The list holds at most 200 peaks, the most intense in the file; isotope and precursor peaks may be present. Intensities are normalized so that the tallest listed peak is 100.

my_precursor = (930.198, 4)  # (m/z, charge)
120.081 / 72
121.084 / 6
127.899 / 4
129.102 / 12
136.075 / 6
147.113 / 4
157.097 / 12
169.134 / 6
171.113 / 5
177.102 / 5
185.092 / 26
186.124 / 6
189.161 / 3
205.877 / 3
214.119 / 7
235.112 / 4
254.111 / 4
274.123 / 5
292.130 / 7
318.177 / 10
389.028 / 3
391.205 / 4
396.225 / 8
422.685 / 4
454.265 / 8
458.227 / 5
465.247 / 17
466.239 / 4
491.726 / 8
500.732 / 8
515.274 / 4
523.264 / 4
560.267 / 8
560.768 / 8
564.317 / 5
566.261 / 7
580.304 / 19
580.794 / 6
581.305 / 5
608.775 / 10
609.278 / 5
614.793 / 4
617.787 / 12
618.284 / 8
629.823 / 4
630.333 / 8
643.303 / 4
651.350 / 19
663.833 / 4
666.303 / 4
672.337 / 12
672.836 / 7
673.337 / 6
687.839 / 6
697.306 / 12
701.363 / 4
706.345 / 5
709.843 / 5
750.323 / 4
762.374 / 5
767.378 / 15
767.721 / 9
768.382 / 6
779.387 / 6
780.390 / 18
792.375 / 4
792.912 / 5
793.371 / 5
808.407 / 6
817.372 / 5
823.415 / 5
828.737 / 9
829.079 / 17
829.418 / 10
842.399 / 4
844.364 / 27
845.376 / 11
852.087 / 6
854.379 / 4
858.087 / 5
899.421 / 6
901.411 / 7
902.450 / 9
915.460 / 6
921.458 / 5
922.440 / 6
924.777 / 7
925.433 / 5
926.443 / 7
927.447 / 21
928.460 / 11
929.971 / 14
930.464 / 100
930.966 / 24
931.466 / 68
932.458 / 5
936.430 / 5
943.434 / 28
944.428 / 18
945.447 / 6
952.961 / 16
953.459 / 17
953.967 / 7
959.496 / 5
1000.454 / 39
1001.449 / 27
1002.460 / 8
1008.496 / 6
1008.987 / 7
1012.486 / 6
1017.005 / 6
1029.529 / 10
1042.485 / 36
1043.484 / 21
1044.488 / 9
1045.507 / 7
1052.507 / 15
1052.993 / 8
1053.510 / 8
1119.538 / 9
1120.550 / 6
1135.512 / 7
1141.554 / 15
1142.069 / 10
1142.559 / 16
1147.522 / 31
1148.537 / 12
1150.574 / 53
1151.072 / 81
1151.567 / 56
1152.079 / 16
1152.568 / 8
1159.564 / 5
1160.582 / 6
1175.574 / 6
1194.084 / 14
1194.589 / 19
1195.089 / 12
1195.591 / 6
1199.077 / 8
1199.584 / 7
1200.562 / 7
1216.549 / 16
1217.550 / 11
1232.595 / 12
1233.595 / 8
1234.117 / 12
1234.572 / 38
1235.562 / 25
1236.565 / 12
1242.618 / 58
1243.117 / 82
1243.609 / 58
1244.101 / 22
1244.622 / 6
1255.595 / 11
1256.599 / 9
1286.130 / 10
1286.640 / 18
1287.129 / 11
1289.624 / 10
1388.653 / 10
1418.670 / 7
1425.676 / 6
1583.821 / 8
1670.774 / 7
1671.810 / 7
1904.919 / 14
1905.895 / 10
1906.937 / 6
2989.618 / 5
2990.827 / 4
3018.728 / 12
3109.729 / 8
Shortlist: {"TPTHEMFVGFSPSPVAQPHSSAGLNVDFESVFGNK": "confident, 99%"}
Modified residues: none
Molecular formula: C167H245N43O52S
Calculated monoisotopic mass: 3716.7569 Da
Cleavages seen: 24 of 34
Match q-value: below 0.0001
Source protein: Phosphatidylinositol-binding clathrin assembly protein (Picalm, Q7M6Y3)
Location: 462-496
Protein's organism: Mus musculus
Order taken from the database: T1-E5, P14-V15, P18-H19, S21-L24, G33-N34
Assignments:
- 120.081: immonium F
- 121.084: immonium F isotope
- 129.102: y1-H2O
- 147.113: y1
- 157.097: internal VG
- 171.113: a2
- 185.092: internal SP
- 186.124: internal NV-CO
- 214.119: internal NV
- 292.130: internal GFS
- 318.177: y3
- 396.225: internal PVAQ
- 422.685: b7^2
- 465.247: y4
- 491.726: b9-H2O^2
- 500.732: b9^2
- 564.317: y5
- 566.261: b5
- 608.775: b11-H2O^2
- 609.278: b11-H2O^2 isotope
- 617.787: b11^2
- 618.284: b11^2 isotope
- 630.333: internal PVAQPH
- 651.350: y6
- 666.303: b12^2
- 697.306: b6
- 762.374: y7-H2O
- 767.378: y22^3
- 780.390: y7
- 792.375: y15^2
- 828.737: y24^3
- 829.079: y24^3 isotope
- 829.418: y24^3 2nd isotope
- 844.364: b7
- 925.433: b8-H2O
- 927.447: y8
- 943.434: b8
- 952.961: y18^2
- 953.459: y18^2 isotope
- 953.967: y18^2 2nd isotope
- 1000.454: b9
- 1001.449: b9 isotope
- 1002.460: b9 2nd isotope
- 1008.496: y19-NH3^2
- 1017.005: y19^2
- 1042.485: y9
- 1043.484: y9 isotope
- 1044.488: y9 2nd isotope
- 1052.507: y20^2
- 1119.538: a10
- 1120.550: a10 isotope
- 1141.554: y10
- 1142.559: y10 isotope
- 1147.522: b10
- 1150.574: y22^2
- 1151.072: y22^2 isotope
- 1151.567: y22^2 2nd isotope
- 1194.084: y23^2
- 1194.589: y23^2 isotope
- 1195.089: y23^2 2nd isotope
- 1195.591: y23^2 3rd isotope
- 1216.549: b11-H2O
- 1217.550: b11-H2O isotope
- 1234.117: y24-NH3^2
- 1234.572: b11
- 1242.618: y24^2
- 1243.117: y24^2 isotope
- 1243.609: y24^2 2nd isotope
- 1244.101: y24^2 3rd isotope
- 1255.595: y11
- 1256.599: y11 isotope
- 1286.130: y25^2
- 1286.640: y25^2 isotope
- 1670.774: y16
- 1904.919: y18

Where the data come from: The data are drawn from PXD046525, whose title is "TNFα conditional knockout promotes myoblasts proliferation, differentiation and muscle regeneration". The sample under study is from Mus musculus. Sample conditions: material: primary myoblasts; genotype: floxed control (Tnf flox); time: 2 days differentiation; extract: nuclear protein fraction. The protease here was trypsin. Acquired on Orbitrap Exploris 480 with HCD.